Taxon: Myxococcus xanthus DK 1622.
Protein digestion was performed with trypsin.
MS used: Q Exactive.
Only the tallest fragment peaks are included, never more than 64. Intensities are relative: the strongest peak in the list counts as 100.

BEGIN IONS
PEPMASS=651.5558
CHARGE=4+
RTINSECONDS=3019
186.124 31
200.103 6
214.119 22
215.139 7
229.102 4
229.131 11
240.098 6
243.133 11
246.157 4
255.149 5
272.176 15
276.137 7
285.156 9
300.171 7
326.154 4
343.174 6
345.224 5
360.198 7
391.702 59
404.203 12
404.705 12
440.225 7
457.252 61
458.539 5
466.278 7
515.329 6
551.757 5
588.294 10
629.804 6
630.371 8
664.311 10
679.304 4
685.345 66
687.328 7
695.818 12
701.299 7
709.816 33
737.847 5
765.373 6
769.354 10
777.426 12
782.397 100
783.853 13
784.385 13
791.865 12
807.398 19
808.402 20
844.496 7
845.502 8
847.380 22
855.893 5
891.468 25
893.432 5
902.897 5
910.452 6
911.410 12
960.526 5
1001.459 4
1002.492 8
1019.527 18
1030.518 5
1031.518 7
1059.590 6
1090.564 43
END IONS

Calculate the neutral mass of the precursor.
That works out to 2602.194 Da: (m/z − 1.00728) × 4.

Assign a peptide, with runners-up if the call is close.
WLESHGPGHTVGC(+57.02)FQQPPMPGGAR, 0.99

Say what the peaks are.
| m/z | ion |
|---|---|
| 246.157 | y2 +AR |
| 360.198 | y4 +GG |
| 457.252 | y5 +P |
| 229.131 | y5²⁺ |
| 588.294 | y6 +M |
| 685.345 | y7 +P |
| 343.174 | y7²⁺ |
| 782.397 | y8 +P |
| 391.702 | y8²⁺ |
| 910.452 | y9 +Q |
| 300.171 | b2 +WL |
| 1001.459 | b9 |
| 551.757 | b10²⁺ +T |
| 629.804 | b12²⁺ +VG |
| 709.816 | b13²⁺ +C(+57.02) |
| 847.380 | b15²⁺ +FQ |
| 911.410 | b16²⁺ +Q |
| 440.225 | y5-NH3 |
| 765.373 | y8-NH3 |
| 893.432 | y9-NH3 |
| 902.897 | b16-NH3²⁺ |
| 272.176 | a2 |
| 215.139 | int LE-CO |
| 229.102 | int PM |
| 243.133 | int LE |
| 276.137 | int FQ |
| 326.154 | int PPM |
Apparently also in the isolation window: NVAQNFDAVVAR, 2+, precursor 652.34. Ions: b2 214.119, b3 285.156, y3 345.224, y5 515.329, y7 777.426, y8 891.468, y9 1019.527, y10 1090.564